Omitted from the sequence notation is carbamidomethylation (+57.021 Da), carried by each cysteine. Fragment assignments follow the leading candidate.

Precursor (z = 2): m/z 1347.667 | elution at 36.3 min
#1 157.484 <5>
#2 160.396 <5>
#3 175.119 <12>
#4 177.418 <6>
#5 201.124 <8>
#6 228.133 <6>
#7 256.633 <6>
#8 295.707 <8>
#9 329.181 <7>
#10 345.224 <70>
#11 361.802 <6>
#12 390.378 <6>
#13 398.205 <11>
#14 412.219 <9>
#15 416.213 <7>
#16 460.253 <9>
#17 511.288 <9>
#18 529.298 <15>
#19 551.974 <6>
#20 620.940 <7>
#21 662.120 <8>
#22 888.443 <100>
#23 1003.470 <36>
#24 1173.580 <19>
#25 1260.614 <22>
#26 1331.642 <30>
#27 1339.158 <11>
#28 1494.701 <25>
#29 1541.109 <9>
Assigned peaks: y1 (175.119) | y3 (345.224) | y4 (460.253) | y8 (888.443) | y9 (1003.470) | y11 (1173.580) | y12 (1260.614) | y13 (1331.642) | y14 (1494.701) | b2 (201.124) | b4 (416.213) | b5 (529.298) | b4-H2O (398.205) | b5-H2O (511.288) | precursor-NH3^2 (1339.158) | NL internal (228.133) | TNL internal (329.181)
Top candidate: TVTNLLSNNDKYASGIN[+0.9840]GIEEDGIR, probability 0.99
Explained intensity: 83%
Protein match: YD repeat protein (Fjoh_0606, A5FMC0)
Species: Flavobacterium johnsoniae
Residues whose order the peaks leave open: T1-V2, T3-N4, L6-K11, G15-I16, G18-E21, G23-I24

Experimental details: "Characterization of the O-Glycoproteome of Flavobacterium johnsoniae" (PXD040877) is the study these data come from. Sample species: Flavobacterium johnsoniae UW101. Proteins were subjected to digestion with trypsin. Instrument: Orbitrap Fusion Lumos.